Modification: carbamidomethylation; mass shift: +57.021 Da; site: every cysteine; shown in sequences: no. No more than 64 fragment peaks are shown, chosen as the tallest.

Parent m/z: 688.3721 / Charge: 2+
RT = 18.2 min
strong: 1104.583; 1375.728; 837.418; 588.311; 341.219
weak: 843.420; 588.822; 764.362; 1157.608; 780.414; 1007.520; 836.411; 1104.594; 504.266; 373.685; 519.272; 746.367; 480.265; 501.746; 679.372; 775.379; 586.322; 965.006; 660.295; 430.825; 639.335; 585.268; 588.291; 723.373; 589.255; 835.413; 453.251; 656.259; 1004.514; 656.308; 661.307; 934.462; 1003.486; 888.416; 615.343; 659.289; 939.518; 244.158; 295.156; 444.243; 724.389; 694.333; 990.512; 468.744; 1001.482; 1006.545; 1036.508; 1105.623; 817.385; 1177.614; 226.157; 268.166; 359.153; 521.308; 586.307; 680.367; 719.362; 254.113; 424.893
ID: VTAPAVGGHSSAPPK
Chance of being right: 0.99
Theoretical neutral mass: 1374.7256 Da
Precursor error: +3.0 ppm
Explained intensity: 54%
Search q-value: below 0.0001
From protein: Carboxypeptidase S (CCNA_00773, A0A0H3C6J6)
Species: Caulobacter vibrioides
Stretches of unproven order: V1-T2, S10-A12, P13-K15
Fragment matches: 341.219 -> y3+ | 586.322 -> y6+ | 723.373 -> y7+ | 780.414 -> y8+ | 837.418 -> y9+ | 468.744 -> y10++ | 1007.520 -> y11+ | 504.266 -> y11++ | 1104.583 -> y12+ | 588.311 -> y13++ | 990.512 -> y11-NH3+ | 1157.608 -> y13-H2O+ | 521.308 -> b6-H2O+ | 679.372 -> parent-H2O++ | 1375.728 -> parent+ | 268.166 -> int. PAV

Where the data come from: Sample source (organism): Caulobacter vibrioides NA1000. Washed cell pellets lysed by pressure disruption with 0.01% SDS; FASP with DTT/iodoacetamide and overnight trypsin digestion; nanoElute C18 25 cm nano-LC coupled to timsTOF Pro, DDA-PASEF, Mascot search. Recorded for this sample: strain: NA1000; material: whole cells. Enzyme used for proteolysis: trypsin. The mass spectrometer used for acquisition was timsTOF Pro.